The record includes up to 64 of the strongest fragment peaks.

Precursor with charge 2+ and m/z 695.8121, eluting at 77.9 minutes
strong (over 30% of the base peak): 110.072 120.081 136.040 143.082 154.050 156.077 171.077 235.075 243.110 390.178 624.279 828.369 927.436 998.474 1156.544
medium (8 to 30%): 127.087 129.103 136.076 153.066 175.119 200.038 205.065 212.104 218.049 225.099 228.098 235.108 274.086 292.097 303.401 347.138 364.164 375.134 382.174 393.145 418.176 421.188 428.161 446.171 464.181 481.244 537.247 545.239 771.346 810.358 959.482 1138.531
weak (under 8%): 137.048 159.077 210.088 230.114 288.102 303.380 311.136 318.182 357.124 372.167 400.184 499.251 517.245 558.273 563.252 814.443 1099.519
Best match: SM[Oxidation]GTAVGFSFFSH [0.99]
Chemical formula: C63H87N15O19S
Theoretical neutral mass: 1389.6023 Da
Mass error: +5.3 ppm
Explained intensity: 69%
Observed mass: 1389.610 Da
Cleavage: one end was not made by the enzyme
Annotated peaks:
m/z 110.072: immonium H
m/z 120.081: immonium F
m/z 156.077: y(1)
m/z 159.077: internal GT
m/z 171.077: b(2)-CH4SO
m/z 205.065: internal M[Oxidation]G
m/z 212.104: internal GTA-H2O
m/z 225.099: y(2)-H2O
m/z 228.098: b(3)-CH4SO
m/z 230.114: internal GTA
m/z 235.075: b(2)
m/z 235.108: internal FS
m/z 243.110: y(2)
m/z 274.086: b(3)-H2O
m/z 292.097: b(3)
m/z 364.164: internal FSF-H2O
m/z 372.167: y(3)-H2O
m/z 375.134: b(4)-H2O
m/z 382.174: internal FSF
m/z 390.178: y(3)
m/z 393.145: b(4)
m/z 400.184: b(5)-CH4SO
m/z 446.171: b(5)-H2O
m/z 464.181: b(5)
m/z 499.251: b(6)-CH4SO
m/z 537.247: y(4)
m/z 545.239: b(6)-H2O
m/z 563.252: b(6)
m/z 624.279: y(5)
m/z 771.346: y(6)
m/z 810.358: y(7)-H2O
m/z 828.369: y(7)
m/z 927.436: y(8)
m/z 998.474: y(9)
m/z 1099.519: y(10)
m/z 1138.531: y(11)-H2O
m/z 1156.544: y(11)

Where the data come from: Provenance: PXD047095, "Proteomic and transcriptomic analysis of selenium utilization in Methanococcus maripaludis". organism=Methanococcus maripaludis. Proteolytic enzyme: trypsin. Precursors were fragmented using HCD; instrument: Q Exactive.